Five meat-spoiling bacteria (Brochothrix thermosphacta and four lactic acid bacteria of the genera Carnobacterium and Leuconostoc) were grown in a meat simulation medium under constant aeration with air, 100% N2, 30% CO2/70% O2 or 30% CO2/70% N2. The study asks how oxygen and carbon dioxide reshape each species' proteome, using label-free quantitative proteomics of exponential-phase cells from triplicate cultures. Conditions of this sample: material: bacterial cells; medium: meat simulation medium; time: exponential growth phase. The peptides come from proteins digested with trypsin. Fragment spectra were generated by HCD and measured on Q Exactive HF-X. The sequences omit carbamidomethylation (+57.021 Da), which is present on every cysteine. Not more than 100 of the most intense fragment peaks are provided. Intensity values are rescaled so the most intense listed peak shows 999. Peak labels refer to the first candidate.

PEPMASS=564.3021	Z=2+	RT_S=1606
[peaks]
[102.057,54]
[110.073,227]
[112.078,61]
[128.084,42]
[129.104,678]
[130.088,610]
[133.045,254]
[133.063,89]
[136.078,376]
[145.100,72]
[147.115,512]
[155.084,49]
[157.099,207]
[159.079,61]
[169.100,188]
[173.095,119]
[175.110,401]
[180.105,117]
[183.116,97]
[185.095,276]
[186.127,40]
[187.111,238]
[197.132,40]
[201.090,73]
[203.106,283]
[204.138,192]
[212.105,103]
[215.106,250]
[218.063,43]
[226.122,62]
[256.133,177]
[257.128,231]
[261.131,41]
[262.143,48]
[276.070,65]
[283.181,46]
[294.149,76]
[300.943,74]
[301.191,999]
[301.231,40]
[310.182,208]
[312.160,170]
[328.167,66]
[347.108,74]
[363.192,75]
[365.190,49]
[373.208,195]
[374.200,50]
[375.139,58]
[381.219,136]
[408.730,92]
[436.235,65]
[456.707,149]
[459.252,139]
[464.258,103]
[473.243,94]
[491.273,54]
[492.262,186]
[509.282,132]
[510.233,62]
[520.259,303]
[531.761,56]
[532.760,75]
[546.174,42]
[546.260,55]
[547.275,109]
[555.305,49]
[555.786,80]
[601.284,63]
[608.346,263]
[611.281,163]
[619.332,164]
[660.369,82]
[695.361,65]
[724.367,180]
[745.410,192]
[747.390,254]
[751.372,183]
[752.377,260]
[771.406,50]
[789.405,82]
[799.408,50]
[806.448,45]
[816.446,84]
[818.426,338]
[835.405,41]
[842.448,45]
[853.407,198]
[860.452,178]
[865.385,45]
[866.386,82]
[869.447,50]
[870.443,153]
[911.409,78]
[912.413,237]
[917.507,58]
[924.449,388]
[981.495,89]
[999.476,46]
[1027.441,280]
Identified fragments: y1 +K at 147.115 | y2 +Y at 310.182 | y3 +A at 381.219 | y4 +Q at 509.282 | y5 +V at 608.346 | y6 +H at 745.410 | y6 2+ at 373.208 | y7 +A at 816.446 | y7 2+ at 408.730 | y8 +T at 917.507 | y8 2+ at 459.252 | b3 +[-17.0265]-QVT at 312.160 | b5 +AH at 520.259 | b6 +V at 619.332 | b7 +Q at 747.390 | b7 2+ at 374.200 | b8 +A at 818.426 | b9 +Y at 981.495 | y1-H2O at 129.104 | y1-NH3 at 130.088 | b3-H2O at 294.149 | b7-H2O 2+ at 365.190 | a2 at 183.116 | a5 at 492.262 | p-H2O 2+ at 555.305 | p-NH3 2+ at 555.786 | internal AHVQ at 436.235 | imm. H at 110.073 | imm. Y at 136.078
Top hit: [-17.0265]-QVTAHVQAYK (confident)
PTMs: cyclisation to pyroglutamate on the N-terminus; Precursor error: +11.1 ppm; Protein: Uroporphyrinogen decarboxylase (hemE, A0A1D2LR59); Species: Brochothrix thermosphacta; Neutral mass: 1126.590 Da; Residues the ladder does not order: Q1-V2